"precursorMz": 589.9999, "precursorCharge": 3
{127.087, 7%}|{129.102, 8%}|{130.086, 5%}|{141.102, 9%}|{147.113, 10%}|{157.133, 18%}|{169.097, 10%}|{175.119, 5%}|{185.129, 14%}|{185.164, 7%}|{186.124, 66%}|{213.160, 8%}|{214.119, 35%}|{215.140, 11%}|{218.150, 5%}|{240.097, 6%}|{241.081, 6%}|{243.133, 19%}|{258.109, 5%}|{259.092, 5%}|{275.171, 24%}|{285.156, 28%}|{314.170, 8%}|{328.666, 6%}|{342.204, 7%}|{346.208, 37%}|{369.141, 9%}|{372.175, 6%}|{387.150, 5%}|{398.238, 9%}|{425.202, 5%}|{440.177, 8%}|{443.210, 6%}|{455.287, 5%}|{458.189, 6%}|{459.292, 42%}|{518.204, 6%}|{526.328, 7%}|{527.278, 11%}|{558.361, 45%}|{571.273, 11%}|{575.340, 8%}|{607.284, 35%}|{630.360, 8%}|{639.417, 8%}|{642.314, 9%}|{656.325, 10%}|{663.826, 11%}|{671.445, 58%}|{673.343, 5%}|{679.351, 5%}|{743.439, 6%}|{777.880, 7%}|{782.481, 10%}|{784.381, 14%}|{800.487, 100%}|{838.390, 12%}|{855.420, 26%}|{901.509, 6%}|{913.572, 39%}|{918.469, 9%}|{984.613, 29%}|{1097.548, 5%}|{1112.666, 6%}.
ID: NVALEEQAIEVILAGAK
ID confidence: 0.95
Runners-up: -
Modified residues: none; Calculated mass: 1766.9778 Da; Precursor error: +0.0 ppm; Share of listed intensity explained: 76%; Bonds covered: 14 of 16; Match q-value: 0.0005; Observed mass: 1766.978 Da; Order not fixed by the main ion series: N1-V2, V11-I12
Ion assignments:
- 129.102: y1-18
- 130.086: y1-17
- 147.113: y1
- 157.133: int(AL-28)
- 185.129: int(AL)
- 185.164: int(VI-28)
- 186.124: a2
- 213.160: int(VI)
- 214.119: b2
- 215.140: int(LE-28)
- 218.150: y2
- 240.097: int(EQ-18)
- 241.081: int(EE-18)
- 243.133: int(LE)
- 258.109: int(EQ)
- 259.092: int(EE)
- 275.171: y3
- 285.156: b3
- 314.170: int(ALE)
- 342.204: int(IEV)
- 346.208: y4
- 369.141: int(EEQ-18)
- 372.175: int(LEE)
- 387.150: int(EEQ)
- 398.238: b4
- 443.210: int(ALEE)
- 455.287: int(IEVI)
- 458.189: int(EEQA)
- 459.292: y5
- 527.278: b5
- 656.325: b6
- 671.445: y7
- 782.481: y8-18
- 784.381: b7
- 800.487: y8
- 838.390: b8-17
- 855.420: b8
- 913.572: y9
- 984.613: y10
- 1097.548: b10
- 1112.666: y11

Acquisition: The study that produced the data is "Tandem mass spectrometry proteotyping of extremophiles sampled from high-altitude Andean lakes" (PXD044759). Cells grown in liquid culture; proteins loaded on SP3 beads, reduced, alkylated and trypsin-digested; peptides analysed by shotgun LC-MS/MS on a Q Exactive HF. The protein sample was treated with trypsin for digestion. MS/MS acquired on Q Exactive HF.